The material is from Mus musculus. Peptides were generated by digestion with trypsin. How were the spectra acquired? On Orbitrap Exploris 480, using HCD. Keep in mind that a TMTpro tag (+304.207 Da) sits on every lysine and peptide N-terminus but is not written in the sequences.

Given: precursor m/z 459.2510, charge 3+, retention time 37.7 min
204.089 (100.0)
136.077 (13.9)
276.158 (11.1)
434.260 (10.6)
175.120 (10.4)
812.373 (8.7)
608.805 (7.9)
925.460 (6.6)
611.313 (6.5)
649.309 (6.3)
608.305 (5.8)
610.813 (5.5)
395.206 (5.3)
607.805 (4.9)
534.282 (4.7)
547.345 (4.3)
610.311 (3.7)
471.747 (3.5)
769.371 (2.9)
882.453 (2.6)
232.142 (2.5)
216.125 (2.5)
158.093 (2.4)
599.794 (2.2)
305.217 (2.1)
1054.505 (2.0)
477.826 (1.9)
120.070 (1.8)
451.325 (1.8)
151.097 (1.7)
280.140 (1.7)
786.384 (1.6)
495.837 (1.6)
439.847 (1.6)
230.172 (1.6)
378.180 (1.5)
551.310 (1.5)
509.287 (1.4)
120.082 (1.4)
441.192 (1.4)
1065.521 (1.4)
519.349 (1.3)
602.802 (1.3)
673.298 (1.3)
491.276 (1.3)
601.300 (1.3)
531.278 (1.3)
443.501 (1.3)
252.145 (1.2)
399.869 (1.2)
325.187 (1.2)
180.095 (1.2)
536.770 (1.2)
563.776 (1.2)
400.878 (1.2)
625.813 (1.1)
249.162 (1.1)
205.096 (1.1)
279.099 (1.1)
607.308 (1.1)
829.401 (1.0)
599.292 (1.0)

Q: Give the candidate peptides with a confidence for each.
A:
1) EIYDRYGR | 99%

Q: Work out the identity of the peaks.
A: 175.120 -> y(1); 232.142 -> y(2); 395.206 -> y(3); 551.310 -> y(4); 276.158 -> y(4) 2+; 829.401 -> y(6); 471.747 -> y(7) 2+; 434.260 -> b(1); 547.345 -> b(2); 491.276 -> b(5) 2+; 158.093 -> y(1)-NH3; 378.180 -> y(3)-NH3; 534.282 -> y(4)-NH3; 649.309 -> y(5)-NH3; 812.373 -> y(6)-NH3; 925.460 -> y(7)-NH3; 519.349 -> a(2); 136.077 -> imm Y; 305.217 -> whole tag

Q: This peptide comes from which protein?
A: DnaJ homolog subfamily B member 2 (Dnajb2, Q9QYI5), residues 63 to 70.